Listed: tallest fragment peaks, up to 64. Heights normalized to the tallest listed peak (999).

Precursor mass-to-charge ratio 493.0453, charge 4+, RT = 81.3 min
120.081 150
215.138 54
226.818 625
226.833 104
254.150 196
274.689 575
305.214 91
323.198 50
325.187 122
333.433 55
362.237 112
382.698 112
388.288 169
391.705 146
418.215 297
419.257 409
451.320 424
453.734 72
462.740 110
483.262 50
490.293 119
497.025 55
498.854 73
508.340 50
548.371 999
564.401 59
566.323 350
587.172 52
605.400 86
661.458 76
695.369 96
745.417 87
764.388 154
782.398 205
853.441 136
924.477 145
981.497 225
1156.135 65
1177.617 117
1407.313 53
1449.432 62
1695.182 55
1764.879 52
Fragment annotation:
  451.320 y1
  548.371 y2
  274.689 y2^2
  661.458 y3
  419.257 b1
  566.323 b2
  695.369 b3
  782.398 b4
  853.441 b5
  924.477 b6
  981.497 b7
  764.388 b4-H2O
  1177.617 b9-H2O
  215.138 internal-LT
  120.081 Imm-F
  305.214 cleaved tag
Putative peptide: [TMTpro]-NFESAAGLTIIPK[TMTpro]
Reliability: secure, 99%
Modified residues: a TMTpro tag on the N-terminus and a TMTpro tag on K13
Monoisotopic mass: 1968.1541 Da
Matched intensity: 58%
Bond coverage: 10 of 12
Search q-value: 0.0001
Protein match: ABC-type Dipeptide transport protein, periplasmic (dppA, Q6MQU9)
Residues: 160-172

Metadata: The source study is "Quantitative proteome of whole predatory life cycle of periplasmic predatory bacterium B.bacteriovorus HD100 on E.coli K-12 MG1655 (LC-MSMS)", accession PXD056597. In terms of species, the sample is from Bdellovibrio bacteriovorus HD100. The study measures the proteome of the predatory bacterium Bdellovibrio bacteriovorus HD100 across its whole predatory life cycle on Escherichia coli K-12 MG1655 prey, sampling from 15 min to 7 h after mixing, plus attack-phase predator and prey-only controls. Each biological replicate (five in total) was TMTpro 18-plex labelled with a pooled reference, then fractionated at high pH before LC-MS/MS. Recorded for this sample: strain: HD100 and K-12 MG1655; material: cell pellet; genotype: wild type; medium: Ca/HEPES buffer. Digestion: trypsin. MS instrument: Orbitrap Fusion Lumos.